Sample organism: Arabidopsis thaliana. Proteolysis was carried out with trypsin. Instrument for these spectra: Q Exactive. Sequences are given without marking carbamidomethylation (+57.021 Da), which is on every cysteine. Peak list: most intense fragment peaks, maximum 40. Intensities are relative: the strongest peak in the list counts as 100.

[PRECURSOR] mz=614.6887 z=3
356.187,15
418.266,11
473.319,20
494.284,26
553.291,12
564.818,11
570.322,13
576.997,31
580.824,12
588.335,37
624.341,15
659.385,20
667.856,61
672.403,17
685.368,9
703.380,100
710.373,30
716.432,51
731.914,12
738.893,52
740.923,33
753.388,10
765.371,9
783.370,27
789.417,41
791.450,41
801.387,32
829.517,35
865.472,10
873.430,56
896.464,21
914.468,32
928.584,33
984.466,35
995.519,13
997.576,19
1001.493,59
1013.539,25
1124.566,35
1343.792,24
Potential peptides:
1. IFTHNSTIVIKDVNLK, probability 99%
Theoretical neutral mass: 1841.0411 Da
Bond coverage: 10 of 15
Measured neutral mass: 1841.044 Da
Peaks accounted for:
356.187,15 [unassigned]
418.266,11 [unassigned]
473.319,20 [unassigned]
494.284,26 [y13^3]
553.291,12 [unassigned]
564.818,11 [unassigned]
570.322,13 [y5-18]
576.997,31 [y15^3]
580.824,12 [unassigned]
588.335,37 [y5]
624.341,15 [unassigned]
659.385,20 [unassigned]
667.856,61 [unassigned]
672.403,17 [y12^2]
685.368,9 [b12^2]
703.380,100 [unassigned]
710.373,30 [unassigned]
716.432,51 [y6]
731.914,12 [y13-18^2]
738.893,52 [unassigned]
740.923,33 [y13^2]
753.388,10 [unassigned]
765.371,9 [unassigned]
783.370,27 [b7-18]
789.417,41 [unassigned]
791.450,41 [y14^2]
801.387,32 [b7]
829.517,35 [y7]
865.472,10 [unassigned]
873.430,56 [unassigned]
896.464,21 [b8-18]
914.468,32 [b8]
928.584,33 [y8]
984.466,35 [unassigned]
995.519,13 [b9-18]
997.576,19 [unassigned]
1001.493,59 [unassigned]
1013.539,25 [b9]
1124.566,35 [unassigned]
1343.792,24 [y12]
Likely interfering peptide: NLQYYEISAK, 2+, precursor 614.81. Ions: y4 418.266, y6 710.373, y7 873.430, y8 1001.493